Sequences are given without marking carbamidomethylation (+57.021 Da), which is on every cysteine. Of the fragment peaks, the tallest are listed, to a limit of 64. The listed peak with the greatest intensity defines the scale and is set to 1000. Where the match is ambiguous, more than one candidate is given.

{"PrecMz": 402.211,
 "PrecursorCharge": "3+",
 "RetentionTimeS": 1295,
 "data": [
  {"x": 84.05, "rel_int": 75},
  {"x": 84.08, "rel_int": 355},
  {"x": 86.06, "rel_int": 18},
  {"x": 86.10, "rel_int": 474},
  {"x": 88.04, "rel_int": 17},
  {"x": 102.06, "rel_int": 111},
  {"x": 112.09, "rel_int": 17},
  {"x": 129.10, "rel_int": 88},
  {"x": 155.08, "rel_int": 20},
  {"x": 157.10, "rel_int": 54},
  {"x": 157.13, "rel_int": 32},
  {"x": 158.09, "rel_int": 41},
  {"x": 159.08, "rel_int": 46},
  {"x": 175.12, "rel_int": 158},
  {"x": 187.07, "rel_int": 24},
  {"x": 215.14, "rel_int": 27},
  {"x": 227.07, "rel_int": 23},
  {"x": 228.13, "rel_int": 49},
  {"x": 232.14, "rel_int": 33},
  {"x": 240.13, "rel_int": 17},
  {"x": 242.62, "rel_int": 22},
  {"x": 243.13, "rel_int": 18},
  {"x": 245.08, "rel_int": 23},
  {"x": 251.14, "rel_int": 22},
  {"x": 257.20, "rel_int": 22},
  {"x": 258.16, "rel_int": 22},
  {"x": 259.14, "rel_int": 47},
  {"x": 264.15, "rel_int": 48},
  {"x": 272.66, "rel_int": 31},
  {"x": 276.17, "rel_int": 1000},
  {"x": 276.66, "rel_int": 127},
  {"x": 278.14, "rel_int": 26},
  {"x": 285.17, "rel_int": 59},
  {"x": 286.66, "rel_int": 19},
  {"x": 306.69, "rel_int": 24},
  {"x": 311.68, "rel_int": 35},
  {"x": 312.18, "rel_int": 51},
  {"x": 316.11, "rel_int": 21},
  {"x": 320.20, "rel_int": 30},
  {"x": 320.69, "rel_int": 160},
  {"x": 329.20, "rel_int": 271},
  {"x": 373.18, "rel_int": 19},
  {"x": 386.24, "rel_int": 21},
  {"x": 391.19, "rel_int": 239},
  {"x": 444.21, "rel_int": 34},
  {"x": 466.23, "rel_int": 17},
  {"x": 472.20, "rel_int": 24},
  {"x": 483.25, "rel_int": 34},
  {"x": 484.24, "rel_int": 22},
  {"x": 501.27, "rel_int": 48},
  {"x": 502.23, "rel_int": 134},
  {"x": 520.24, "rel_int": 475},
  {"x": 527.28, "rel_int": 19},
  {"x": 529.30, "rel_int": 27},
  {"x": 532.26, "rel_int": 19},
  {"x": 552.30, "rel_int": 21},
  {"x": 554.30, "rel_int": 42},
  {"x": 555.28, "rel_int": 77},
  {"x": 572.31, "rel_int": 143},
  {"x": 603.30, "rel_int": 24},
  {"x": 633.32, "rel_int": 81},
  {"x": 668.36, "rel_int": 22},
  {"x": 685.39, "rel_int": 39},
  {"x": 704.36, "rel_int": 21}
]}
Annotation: 84.05 [immonium E-H2O]; 84.08 [immonium K-NH3]; 86.10 [immonium L/I]; 88.04 [immonium D]; 102.06 [immonium E]; 112.09 [immonium R-NH3]; 129.10 [b2^2]; 158.09 [y1-NH3]; 159.08 [internal-DA-CO]; 175.12 [y1]; 187.07 [internal-DA]; 215.14 [internal-LE-CO]; 227.07 [internal-ED-H2O]; 242.62 [b4-NH3^2]; 243.13 [internal-LE]; 245.08 [internal-ED]; 251.14 [b4^2]; 257.20 [b2]; 258.16 [y2-H2O]; 259.14 [y2-NH3]; 276.17 [y2]; 278.14 [b5-NH3^2]; 286.66 [b5^2]; 316.11 [internal-EDA]; 373.18 [internal-KED]; 386.24 [b3]; 391.19 [y3]; 444.21 [internal-KEDA]; 483.25 [b4-H2O]; 484.24 [b4-NH3]; 501.27 [b4]; 502.23 [y4-H2O]; 520.24 [y4]; 554.30 [b5-H2O]; 555.28 [b5-NH3]; 572.31 [b5]; 633.32 [y5]; 668.36 [b6-NH3]; 685.39 [b6]; 704.36 [y6]
Likeliest peptide: KKEDALEDTR
Confidence: 0.99
Mods: none
Elemental formula: C49H85N15O20
Theoretical neutral mass: 1203.6095 Da
Matched intensity: 77%
Protein match: Clusterin (Clu, Q06890)
Observed mass: 1203.611 Da

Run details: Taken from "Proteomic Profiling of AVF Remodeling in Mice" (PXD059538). Species: Mus musculus. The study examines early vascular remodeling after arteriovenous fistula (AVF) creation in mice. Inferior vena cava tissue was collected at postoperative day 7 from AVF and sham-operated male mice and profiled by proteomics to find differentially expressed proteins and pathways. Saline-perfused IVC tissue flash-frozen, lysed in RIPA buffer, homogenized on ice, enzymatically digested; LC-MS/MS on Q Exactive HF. Sample conditions: material: inferior vena cava tissue; time: postoperative day 7. Digested with trypsin. The measurements were made on Q Exactive HF.